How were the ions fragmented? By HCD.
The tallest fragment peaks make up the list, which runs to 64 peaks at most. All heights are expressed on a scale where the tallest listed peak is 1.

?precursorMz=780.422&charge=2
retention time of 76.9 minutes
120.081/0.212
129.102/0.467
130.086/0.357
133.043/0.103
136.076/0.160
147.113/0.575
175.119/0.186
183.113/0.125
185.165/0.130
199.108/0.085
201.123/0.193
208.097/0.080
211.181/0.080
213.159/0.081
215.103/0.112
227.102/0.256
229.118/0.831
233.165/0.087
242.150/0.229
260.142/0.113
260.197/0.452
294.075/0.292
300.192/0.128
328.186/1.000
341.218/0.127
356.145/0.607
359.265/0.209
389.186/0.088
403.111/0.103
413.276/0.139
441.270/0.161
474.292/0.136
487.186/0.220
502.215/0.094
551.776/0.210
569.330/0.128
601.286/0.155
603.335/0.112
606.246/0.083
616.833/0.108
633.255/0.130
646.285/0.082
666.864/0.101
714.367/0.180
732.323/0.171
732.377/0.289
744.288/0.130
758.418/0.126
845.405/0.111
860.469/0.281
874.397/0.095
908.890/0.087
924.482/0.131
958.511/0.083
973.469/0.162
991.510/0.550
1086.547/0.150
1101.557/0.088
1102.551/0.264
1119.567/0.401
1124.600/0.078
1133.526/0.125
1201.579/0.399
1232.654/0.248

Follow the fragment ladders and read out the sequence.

Precursor m/z 780.422 at 2+ works out to 1558.829 Da neutral mass.

y series, reading in from the C-terminus, initial value water plus a proton (19.018):
y1 147.113: +128.095 = K
y2 260.197: +113.084 = L/I
y3 359.265: +99.068 = V
y4 474.292: +115.027 = D
y5 603.335: +129.043 = E
y6 732.377: +129.042 = E
y7 860.469: +128.092 = K
y8 991.510: +131.041 = M
y9 1119.567: +128.057 = Q
y10 1232.654: +113.087 = L/I
Intact peptide (MH+) less the final y ion: 327.18 = a stretch that the mass alone does not identify

b series | from N-terminus | start H+ (1.007):
b2 229.118: +228.111 = tentatively D + L/I, or E + V, or M + P, order unknown
b3 328.186: +99.068 = V
b4 441.270: +113.084 = L/I
b5 569.330: +128.060 = Q
b ion 1086.547: +517.217 = a stretch that the mass alone does not identify
b ion 1201.579: +115.032 = D
Interval from the last b ion to the full peptide (MH+ less H2O): 340.25 = a stretch that the mass alone does not identify

Together the steps give [228.111 Da]VLQMKEEDVLK, with each open stretch written as its mass. Leu and Ile weigh the same, so both are written L.

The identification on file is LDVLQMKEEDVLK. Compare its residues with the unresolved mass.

The gap of 228.111 is LD, calculated 228.111.
Its calculated mass is 1558.828 Da, and the precursor gives 1558.829.

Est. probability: 99%
Peak labels:
b3	328.186
b2	229.118
y1	147.113
y8	991.510
y1-H2O	129.102
y2	260.197
y9	1119.567
b10	1201.579
y1-NH3	130.086
y6	732.377
y7	860.469
y9-NH3	1102.551
y10	1232.654
int LQ	242.150
y9-NH3++	551.776
y3	359.265
a2	201.123
y6-H2O	714.367
b4	441.270
b10++	601.286
b9	1086.547
a4	413.276
y4	474.292
int VL-CO	185.165
b5	569.330
a3	300.192
int VLQ	341.218
int MK	260.142
y5	603.335
int DV	215.103
y10++	616.833
int KEED	502.215
y9-H2O	1101.557
int MKE	389.186
int VL	213.159